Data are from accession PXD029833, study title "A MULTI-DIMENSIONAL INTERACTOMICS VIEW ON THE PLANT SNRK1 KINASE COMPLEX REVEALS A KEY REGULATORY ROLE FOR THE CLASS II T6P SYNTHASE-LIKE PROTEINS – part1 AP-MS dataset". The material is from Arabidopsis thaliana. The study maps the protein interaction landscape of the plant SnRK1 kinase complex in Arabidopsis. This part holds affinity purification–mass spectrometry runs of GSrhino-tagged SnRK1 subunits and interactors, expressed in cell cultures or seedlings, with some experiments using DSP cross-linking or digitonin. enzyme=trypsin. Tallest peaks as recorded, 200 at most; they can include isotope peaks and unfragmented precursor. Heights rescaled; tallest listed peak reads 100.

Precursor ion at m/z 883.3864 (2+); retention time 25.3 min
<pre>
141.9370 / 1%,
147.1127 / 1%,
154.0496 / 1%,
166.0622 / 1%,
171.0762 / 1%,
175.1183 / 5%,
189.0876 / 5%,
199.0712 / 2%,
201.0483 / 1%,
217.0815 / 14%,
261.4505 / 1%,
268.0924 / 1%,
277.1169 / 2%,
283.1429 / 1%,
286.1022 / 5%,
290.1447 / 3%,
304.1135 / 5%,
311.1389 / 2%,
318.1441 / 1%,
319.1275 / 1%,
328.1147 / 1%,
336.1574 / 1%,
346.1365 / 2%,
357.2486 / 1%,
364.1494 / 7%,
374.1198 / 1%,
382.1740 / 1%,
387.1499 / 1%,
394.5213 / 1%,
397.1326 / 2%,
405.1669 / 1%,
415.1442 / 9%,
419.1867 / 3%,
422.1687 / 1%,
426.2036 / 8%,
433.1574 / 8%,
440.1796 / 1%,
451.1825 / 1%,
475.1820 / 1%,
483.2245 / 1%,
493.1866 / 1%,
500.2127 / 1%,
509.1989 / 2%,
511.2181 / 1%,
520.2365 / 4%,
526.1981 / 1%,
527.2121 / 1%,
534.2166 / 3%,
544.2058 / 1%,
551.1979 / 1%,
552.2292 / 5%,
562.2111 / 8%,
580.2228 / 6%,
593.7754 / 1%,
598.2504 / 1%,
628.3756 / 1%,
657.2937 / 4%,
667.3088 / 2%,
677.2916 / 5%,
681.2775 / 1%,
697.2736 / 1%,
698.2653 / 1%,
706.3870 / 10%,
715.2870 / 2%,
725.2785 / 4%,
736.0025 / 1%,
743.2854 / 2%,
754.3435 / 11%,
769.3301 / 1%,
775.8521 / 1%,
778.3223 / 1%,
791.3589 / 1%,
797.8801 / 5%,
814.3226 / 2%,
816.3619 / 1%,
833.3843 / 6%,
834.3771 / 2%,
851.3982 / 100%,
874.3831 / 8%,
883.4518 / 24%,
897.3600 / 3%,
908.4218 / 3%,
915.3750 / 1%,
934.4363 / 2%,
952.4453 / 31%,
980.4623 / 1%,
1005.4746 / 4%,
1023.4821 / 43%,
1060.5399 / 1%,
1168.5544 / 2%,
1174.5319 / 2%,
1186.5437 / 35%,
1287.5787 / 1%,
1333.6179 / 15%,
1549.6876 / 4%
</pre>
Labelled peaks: [(175.1183, "y1"), (290.1447, "y2"), (419.1867, "y3"), (520.2365, "y4"), (657.2937, "y5"), (754.3435, "y6"), (851.3982, "y7"), (426.2036, "y7 2+"), (952.4453, "y8"), (1023.4821, "y9"), (1186.5437, "y10"), (593.7754, "y10 2+"), (1333.6179, "y11"), (667.3088, "y11 2+"), (1549.6876, "y13"), (217.0815, "b2"), (304.1135, "b3"), (433.1574, "b4"), (580.2228, "b5"), (743.2854, "b6"), (814.3226, "b7"), (915.3750, "b8"), (833.3843, "y7-H2O"), (834.3771, "y7-NH3"), (934.4363, "y8-H2O"), (1005.4746, "y9-H2O"), (199.0712, "b2-H2O"), (286.1022, "b3-H2O"), (415.1442, "b4-H2O"), (562.2111, "b5-H2O"), (725.2785, "b6-H2O"), (897.3600, "b8-H2O"), (189.0876, "a2"), (552.2292, "a5"), (715.2870, "a6"), (874.3831, "precursor-H2O 2+"), (277.1169, "int EF"), (283.1429, "int FY-CO"), (311.1389, "int FY"), (346.1365, "int SEF-H2O"), (364.1494, "int SEF"), (382.1740, "int FYA"), (422.1687, "int EFY-H2O"), (440.1796, "int EFY"), (483.2245, "int FYAT"), (511.2181, "int EFYA"), (527.2121, "int SEFY"), (677.2916, "int PPHTED")]
Top hit: SESEFYATPPHTEDR, 0.99
Molecular formula: C76H108N20O29
Monoisotopic mass: 1764.7591 Da
Precursor error: -0.5 ppm
Matched intensity: 83%
Bond coverage: 13 of 14
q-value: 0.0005
Neutral mass: 1764.758 Da